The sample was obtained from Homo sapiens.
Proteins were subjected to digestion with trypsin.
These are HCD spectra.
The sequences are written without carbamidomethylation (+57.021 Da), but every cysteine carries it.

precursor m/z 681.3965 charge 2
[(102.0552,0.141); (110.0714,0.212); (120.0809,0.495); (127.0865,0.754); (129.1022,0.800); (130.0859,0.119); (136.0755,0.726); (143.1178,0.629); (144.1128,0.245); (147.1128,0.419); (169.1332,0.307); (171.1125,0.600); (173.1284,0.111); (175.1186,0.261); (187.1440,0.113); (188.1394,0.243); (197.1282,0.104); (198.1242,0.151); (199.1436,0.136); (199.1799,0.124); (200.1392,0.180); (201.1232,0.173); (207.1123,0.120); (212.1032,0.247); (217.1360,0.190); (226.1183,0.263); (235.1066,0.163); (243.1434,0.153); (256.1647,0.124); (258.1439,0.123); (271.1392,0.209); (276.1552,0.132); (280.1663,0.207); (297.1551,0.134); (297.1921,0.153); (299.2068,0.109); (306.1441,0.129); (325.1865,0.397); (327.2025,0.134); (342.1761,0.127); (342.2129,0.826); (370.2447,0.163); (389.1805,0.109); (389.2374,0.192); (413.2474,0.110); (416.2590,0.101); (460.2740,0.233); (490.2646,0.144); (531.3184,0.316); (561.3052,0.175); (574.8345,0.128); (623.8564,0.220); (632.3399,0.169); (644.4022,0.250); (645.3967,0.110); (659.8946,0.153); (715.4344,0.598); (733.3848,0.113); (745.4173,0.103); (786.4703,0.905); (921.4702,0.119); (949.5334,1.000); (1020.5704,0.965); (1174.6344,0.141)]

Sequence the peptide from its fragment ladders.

The precursor sits at m/z 681.3965 with charge 2+, so the neutral mass is 1360.778 Da.

The y-ion series, read from the C-terminus, with a start of 19.018 (water plus a proton):
y1 147.1128: +128.0950 = K
y2 276.1552: +129.0424 = E
y3 389.2374: +113.0822 = L/I
y4 460.2740: +71.0366 = A
y5 531.3184: +71.0444 = A
y6 644.4022: +113.0838 = L/I
y7 715.4344: +71.0322 = A
y8 786.4703: +71.0359 = A
y9 949.5334: +163.0631 = Y
y10 1020.5704: +71.0370 = A
Delta (MH+ - last y): 341.22 = a stretch that the mass alone does not identify

b ions, from the N-terminus, starting at a proton (1.007):
b ion 342.2129: +341.2056 = a stretch that the mass alone does not identify
b ion 413.2474: +71.0345 = A

Reading, N- to C-terminus: [341.2056 Da]AYAALAALEK (unresolved stretches are given as masses). Leu and Ile weigh the same, so both are written L.

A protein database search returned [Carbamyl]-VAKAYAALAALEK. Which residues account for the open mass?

Gap 341.2056 -> [Carbamyl]-VAK (341.206)
Whole peptide: calculated 1360.771 Da, measured 1360.778.

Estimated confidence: very high, 98%
Peaks accounted for: y1 (147.1128), y2 (276.1552), y3 (389.2374), y4 (460.2740), y5 (531.3184), y6 (644.4022), y7 (715.4344), y8 (786.4703), y9 (949.5334), y10 (1020.5704), y11++ (574.8345), b3 (342.2129), b4 (413.2474), y1-H2O (129.1022), y1-NH3 (130.0859), y2-H2O (258.1439), b3-NH3 (325.1865), int AK (200.1392), int AY-CO (207.1123), int AY (235.1066), int AAL (256.1647), int AYA (306.1441), int AALA (327.2025), E immonium (102.0552), Y immonium (136.0755)